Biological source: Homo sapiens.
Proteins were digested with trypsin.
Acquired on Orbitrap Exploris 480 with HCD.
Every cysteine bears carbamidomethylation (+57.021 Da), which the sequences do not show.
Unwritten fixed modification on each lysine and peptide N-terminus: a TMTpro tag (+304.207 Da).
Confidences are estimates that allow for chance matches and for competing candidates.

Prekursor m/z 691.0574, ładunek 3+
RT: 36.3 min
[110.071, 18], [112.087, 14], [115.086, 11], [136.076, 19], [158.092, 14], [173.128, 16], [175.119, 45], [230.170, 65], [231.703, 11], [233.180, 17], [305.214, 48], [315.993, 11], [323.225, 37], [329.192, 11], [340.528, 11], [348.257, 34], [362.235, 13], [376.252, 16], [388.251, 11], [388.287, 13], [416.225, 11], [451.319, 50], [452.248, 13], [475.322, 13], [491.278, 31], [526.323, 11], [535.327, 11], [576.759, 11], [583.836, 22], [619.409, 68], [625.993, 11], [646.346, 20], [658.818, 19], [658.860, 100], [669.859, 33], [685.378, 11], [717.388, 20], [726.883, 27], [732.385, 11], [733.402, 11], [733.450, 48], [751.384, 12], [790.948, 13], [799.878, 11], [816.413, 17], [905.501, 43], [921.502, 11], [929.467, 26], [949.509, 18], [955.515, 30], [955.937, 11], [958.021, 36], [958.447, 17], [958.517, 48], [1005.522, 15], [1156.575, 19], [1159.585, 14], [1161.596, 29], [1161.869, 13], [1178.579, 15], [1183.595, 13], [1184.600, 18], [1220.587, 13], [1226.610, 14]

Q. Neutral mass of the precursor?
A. 2070.150 Da, found by subtracting 1.00728 from the m/z and multiplying the difference by 3.

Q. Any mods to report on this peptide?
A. Yes. To report: deamidation on N8.

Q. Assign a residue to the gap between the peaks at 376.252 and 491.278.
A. The gap amounts to 115.026; the matching residue is aspartate (D) at residue mass 115.027.

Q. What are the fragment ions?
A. 305.21 whole tag; 348.26 a1+; 376.25 b1+; 451.32 y1+; 491.28 b2+; 526.32 b5++; 583.84 b6++; 619.41 y3+; 669.86 b8++; 685.38 precursor-NH3+++; 726.88 b9++; 733.45 y4+; 790.95 y10++; 905.50 y6+

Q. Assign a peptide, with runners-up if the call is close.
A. ADAGKDGN[+0.9840]NPAK (near certain, 98%)

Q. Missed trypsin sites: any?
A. Missed cleavages: 1; C-terminal to K5.